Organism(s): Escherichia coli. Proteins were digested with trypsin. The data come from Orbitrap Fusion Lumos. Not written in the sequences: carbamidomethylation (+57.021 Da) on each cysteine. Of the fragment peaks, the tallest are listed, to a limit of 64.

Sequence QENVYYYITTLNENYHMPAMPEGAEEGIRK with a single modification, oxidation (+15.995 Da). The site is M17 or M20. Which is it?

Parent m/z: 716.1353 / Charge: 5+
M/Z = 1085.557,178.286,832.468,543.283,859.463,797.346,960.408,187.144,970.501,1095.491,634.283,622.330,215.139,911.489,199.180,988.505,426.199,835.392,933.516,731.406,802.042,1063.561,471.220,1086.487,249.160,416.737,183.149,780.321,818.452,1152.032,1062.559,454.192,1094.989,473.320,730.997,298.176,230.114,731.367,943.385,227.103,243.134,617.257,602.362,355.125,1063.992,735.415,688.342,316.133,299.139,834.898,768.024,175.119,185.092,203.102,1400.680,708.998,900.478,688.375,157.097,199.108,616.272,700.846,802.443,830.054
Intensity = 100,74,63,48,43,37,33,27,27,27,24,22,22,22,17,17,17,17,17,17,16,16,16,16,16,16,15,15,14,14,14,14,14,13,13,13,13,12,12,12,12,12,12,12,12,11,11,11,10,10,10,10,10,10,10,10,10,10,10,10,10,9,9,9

The modified site is M20, giving QENVYYYITTLNENYHMPAM(+15.99)PEGAEEGIRK. y13^2+ at 700.846 and y13 at 1400.680: consistent with M20, not with M17.

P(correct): 98%
What each peak is: 473.320 -> y4 | 602.362 -> y5 | 731.406 -> y6 | 802.443 -> y7 | 859.463 -> y8 | 988.505 -> y9 | 1085.557 -> y10 | 543.283 -> y10^2+ | 1400.680 -> y13 | 700.846 -> y13^2+ | 834.898 -> y15^2+ | 1094.989 -> y19^2+ | 768.024 -> y20^3+ | 835.392 -> y22^3+ | 471.220 -> b4 | 634.283 -> b5 | 797.346 -> b6 | 960.408 -> b7 | 970.501 -> y9-H2O | 1086.487 -> y19-NH3^2+ | 355.125 -> b3-NH3 | 454.192 -> b4-NH3 | 616.272 -> b5-H2O | 617.257 -> b5-NH3 | 780.321 -> b6-NH3 | 943.385 -> b7-NH3 | 230.114 -> a2 | 185.092 -> internal TT-H2O | 187.144 -> internal IT-CO | 199.108 -> internal PE-CO | 203.102 -> internal TT | 215.139 -> internal IT | 227.103 -> internal PE | 316.133 -> internal PAM(+15.99) | 1095.491 -> y19^2+ isotope